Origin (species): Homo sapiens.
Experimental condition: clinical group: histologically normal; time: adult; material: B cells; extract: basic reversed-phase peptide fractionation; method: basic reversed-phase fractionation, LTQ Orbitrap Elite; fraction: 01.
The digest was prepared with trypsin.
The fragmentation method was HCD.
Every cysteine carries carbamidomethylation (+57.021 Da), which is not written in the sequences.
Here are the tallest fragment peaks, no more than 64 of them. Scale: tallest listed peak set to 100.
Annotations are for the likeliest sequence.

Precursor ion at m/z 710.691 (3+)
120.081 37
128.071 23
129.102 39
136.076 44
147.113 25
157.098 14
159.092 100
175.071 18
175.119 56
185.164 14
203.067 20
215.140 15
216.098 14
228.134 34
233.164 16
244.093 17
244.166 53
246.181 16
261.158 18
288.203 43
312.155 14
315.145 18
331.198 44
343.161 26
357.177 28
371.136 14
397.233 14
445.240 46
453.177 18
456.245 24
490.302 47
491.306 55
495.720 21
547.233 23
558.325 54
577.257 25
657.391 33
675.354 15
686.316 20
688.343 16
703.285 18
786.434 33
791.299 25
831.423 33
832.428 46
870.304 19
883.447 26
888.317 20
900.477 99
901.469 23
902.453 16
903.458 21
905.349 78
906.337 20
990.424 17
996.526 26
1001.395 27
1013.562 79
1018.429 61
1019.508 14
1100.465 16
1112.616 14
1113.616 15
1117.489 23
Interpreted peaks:
147.113,y1
244.166,y2
331.198,y3
445.240,y4
558.325,y5
657.391,y6
786.434,y7
900.477,y8
1013.562,y9
1112.616,y10
203.067,b2
547.233,b5
791.299,b7
905.349,b8
453.177,b8²⁺
1018.429,b9
1117.489,b10
129.102,y1-H2O
157.098,y3-H2O²⁺
883.447,y8-NH3
996.526,y9-NH3
888.317,b8-NH3
1001.395,b9-NH3
1100.465,b10-NH3
175.071,a2
216.098,internal EN-CO
228.134,internal NL
244.093,internal EN
343.161,internal NEV
357.177,internal ENL
456.245,internal ENLV
1113.616,y10+i
Candidate sequences:
* SDSKEDENLVINEVINSPK 0.99
Modified residues: none
Calculated mass: 2129.0488 Da
Intensity explained: 55%
Protein's organism: Homo sapiens
Measured neutral mass: 2129.051 Da